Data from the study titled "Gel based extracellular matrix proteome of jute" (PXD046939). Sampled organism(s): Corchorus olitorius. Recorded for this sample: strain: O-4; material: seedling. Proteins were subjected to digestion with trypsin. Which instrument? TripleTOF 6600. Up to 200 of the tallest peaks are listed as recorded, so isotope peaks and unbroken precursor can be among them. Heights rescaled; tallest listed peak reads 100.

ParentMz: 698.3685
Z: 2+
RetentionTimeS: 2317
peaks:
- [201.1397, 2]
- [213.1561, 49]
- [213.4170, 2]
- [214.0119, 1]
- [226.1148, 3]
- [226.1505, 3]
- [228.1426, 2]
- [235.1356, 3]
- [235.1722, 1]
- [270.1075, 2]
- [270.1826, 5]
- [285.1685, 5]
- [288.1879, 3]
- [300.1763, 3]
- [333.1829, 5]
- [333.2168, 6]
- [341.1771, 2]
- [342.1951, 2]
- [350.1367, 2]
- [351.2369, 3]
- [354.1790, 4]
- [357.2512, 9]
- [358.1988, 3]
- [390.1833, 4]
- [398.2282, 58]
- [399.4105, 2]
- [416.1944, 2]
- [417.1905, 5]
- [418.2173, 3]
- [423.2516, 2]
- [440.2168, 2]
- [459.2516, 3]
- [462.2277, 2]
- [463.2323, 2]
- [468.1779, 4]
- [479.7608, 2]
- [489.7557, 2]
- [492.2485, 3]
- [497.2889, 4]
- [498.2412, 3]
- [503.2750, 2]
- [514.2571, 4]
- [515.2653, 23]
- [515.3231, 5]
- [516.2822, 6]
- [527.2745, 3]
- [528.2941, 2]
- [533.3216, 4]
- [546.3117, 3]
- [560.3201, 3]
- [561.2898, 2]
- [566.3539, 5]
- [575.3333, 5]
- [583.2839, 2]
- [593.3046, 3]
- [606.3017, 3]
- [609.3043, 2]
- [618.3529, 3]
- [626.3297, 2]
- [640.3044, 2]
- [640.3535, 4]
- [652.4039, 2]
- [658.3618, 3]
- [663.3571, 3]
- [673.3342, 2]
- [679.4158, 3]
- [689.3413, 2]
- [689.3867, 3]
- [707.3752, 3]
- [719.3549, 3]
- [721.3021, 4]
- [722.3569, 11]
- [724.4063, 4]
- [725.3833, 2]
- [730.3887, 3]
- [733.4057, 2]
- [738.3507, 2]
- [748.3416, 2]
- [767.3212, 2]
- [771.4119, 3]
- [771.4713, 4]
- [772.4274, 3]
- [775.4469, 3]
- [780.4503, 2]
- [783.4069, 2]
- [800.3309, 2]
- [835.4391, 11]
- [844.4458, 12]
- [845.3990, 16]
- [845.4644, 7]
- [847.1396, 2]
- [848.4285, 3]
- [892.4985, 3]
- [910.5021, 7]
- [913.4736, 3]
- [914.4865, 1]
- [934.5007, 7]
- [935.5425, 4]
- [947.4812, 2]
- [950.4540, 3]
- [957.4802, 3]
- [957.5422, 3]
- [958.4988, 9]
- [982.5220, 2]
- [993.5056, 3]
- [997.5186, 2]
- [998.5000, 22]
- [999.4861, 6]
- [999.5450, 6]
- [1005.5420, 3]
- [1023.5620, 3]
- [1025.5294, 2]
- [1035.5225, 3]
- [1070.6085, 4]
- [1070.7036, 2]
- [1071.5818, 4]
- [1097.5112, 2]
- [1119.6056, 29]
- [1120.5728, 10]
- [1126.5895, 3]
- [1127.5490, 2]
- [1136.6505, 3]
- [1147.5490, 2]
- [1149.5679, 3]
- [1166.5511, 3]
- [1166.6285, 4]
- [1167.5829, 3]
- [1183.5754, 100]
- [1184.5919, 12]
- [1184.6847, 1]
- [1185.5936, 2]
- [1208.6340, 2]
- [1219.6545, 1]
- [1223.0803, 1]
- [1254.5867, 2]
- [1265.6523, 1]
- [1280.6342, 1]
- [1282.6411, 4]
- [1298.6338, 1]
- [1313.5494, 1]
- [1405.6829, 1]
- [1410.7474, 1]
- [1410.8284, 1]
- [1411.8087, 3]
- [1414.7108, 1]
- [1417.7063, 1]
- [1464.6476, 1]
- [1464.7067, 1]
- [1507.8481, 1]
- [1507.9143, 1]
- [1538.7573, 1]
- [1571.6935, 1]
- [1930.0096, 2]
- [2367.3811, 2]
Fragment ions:
- 333.1829: y2 +WK
- 575.3333: y4 +EI
- 722.3569: y5 +M[Oxidation]
- 835.4391: y6 +L
- 418.2173: y6²⁺
- 998.5000: y7 +Y
- 1126.5895: y8 +Q
- 1183.5754: y9 +G
- 1282.6411: y10 +V
- 213.1561: b2 +IV
- 270.1826: b3 +G
- 398.2282: b4 +Q
- 561.2898: b5 +Y
- 950.4540: b8 +LM[Oxidation]E
- 934.5007: y7-CH4SO
- 1166.5511: y9-NH3
- 583.2839: y9-H2O²⁺
- 1265.6523: y10-NH3
- 999.5450: b9-CH4SO
- 689.3867: p-H2O²⁺
- 462.2277: internal GQYL
- 1184.5919: y9 iso1
- 1185.5936: y9 iso2
Best candidate: IVGQYLM[Oxidation]EIWK
ID confidence: 0.99
Modified residues: oxidation on M7
Theoretical neutral mass: 1394.7268 Da
Cleavages seen: 9 of 10
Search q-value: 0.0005
From protein: tyrosine--tRNA ligase (COLO4_31141, A0A1R3H5E7)
Protein positions: 127-137
Precursor neutral mass: 1394.722 Da
Residues whose order the peaks leave open: W10-K11